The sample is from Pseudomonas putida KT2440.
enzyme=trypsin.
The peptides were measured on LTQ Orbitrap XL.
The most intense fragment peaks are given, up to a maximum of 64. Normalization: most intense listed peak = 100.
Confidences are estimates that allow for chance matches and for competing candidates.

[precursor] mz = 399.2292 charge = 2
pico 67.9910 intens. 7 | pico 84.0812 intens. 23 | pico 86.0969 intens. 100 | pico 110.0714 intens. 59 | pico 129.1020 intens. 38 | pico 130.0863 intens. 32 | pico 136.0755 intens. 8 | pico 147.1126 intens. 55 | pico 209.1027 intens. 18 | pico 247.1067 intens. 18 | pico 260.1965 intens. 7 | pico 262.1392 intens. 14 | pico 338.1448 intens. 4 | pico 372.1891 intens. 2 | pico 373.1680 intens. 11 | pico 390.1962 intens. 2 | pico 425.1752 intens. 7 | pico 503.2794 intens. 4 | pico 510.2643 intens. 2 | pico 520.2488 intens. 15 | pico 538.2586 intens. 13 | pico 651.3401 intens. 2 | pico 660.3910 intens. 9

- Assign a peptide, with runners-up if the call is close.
  HAESLLK
Probability correct: 99%

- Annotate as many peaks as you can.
  147.1126 (y1); 260.1965 (y2); 660.3910 (y6); 209.1027 (b2); 338.1448 (b3); 425.1752 (b4); 538.2586 (b5); 651.3401 (b6); 129.1020 (y1-H2O); 130.0863 (y1-NH3); 520.2488 (b5-H2O); 510.2643 (a5); 84.0812 (immonium K-NH3); 86.0969 (immonium L/I); 110.0714 (immonium H)

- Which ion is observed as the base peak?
  The identity of the m/z 86.0969 peak is immonium L/I: the immonium ion of leucine or isoleucine.

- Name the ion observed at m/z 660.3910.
  The annotation at m/z 660.3910 is y6, which stands for the last 6 residues (AESLLK), charge 1+.